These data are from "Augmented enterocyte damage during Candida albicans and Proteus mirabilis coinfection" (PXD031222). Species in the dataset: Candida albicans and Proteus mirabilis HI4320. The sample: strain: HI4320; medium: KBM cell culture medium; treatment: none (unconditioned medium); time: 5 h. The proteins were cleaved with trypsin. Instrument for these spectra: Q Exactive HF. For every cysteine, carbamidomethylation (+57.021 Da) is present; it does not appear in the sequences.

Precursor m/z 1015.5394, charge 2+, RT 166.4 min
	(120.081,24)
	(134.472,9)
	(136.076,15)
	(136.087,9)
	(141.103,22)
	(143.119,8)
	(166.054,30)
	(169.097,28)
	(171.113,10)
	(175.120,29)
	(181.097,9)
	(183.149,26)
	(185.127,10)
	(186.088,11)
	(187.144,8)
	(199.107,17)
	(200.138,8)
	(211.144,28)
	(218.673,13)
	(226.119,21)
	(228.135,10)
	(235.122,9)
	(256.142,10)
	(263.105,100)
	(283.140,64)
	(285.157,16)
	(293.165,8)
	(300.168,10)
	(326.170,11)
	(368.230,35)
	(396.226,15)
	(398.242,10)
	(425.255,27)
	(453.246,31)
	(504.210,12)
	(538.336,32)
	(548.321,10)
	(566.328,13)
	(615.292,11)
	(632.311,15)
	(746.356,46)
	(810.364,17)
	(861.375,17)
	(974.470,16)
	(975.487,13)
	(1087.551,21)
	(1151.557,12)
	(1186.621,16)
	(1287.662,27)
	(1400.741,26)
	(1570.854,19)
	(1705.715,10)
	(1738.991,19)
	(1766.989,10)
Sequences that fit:
1. PAGGIGLLTVILDNPM(ox)GYGR | 90%
PTMs: oxidation on M16
Formula: C90H148N24O27S
Theoretical neutral mass: 2029.0666 Da
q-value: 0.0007
Neutral mass: 2029.064 Da
Fragment annotation: imm(Y) 136.076 | a2 141.103 | b2 169.097 | y1 175.120 | internal AGG 186.088 | b3 226.119 | internal GGI 228.135 | b4 283.140 | internal GGIG 285.157 | a5 368.230 | b5 396.226 | a6 425.255 | b6 453.246 | a7 538.336 | b7-H2O 548.321 | b7 566.328 | y7-CH4SO 746.356 | y7 810.364 | y9-CH4SO 974.470 | y10-CH4SO 1087.551 | y10 1151.557 | y11-CH4SO 1186.621 | y15-CH4SO 1570.854